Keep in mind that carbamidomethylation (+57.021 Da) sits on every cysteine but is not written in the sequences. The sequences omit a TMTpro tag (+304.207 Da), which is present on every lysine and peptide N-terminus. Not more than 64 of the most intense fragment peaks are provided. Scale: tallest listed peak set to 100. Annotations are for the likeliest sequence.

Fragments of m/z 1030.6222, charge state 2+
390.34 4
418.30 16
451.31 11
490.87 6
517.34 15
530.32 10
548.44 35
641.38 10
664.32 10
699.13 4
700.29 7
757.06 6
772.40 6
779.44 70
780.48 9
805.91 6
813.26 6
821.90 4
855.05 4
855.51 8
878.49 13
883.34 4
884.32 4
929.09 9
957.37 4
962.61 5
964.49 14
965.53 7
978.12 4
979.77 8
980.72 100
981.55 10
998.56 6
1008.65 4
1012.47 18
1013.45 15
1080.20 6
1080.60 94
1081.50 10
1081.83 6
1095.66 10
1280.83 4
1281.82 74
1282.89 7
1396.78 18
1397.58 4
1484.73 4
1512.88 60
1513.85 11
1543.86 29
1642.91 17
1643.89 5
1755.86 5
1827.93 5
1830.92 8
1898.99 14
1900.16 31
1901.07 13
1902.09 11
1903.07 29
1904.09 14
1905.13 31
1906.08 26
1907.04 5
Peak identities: 451.31 y_1, 548.44 y_2, 980.72 y_3, 1095.66 y_4, 1281.82 y_5, 641.38 y_5++, 1396.78 y_6, 699.13 y_6++, 1543.86 y_7, 772.40 y_7++, 1642.91 y_8, 821.90 y_8++, 418.30 b_1, 517.34 b_2, 664.32 b_3, 779.44 b_4, 965.53 b_5, 1080.60 b_6, 1512.88 b_7, 757.06 b_7++, 530.32 y_2-H2O, 962.61 y_3-H2O, 390.34 a_1, 780.48 b_4 isotope, 981.55 y_3 isotope, 1081.50 b_6 isotope, 1282.89 y_5 isotope, 1513.85 b_7 isotope, 1643.89 y_8 isotope
Call: LVFDWDKPK, probability 0.99
Mods: only the fixed ones
Molecular formula: C80[13C]21H157N15[15N]6O23
Calculated monoisotopic mass: 2059.2288 Da
Mass error: +0.5 ppm
Share of listed intensity explained: 65%
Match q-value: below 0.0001
Order taken from the database: none

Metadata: In terms of species, the sample is from Streptomyces formicae. Sample details: material: whole-cell biomass; medium: SFM agar; time: 5 days growth. Protease for the digest: trypsin. Mass spectrometer Orbitrap Eclipse, fragmentation CID. Low-resolution MS/MS; allow 0.5 m/z on fragment masses.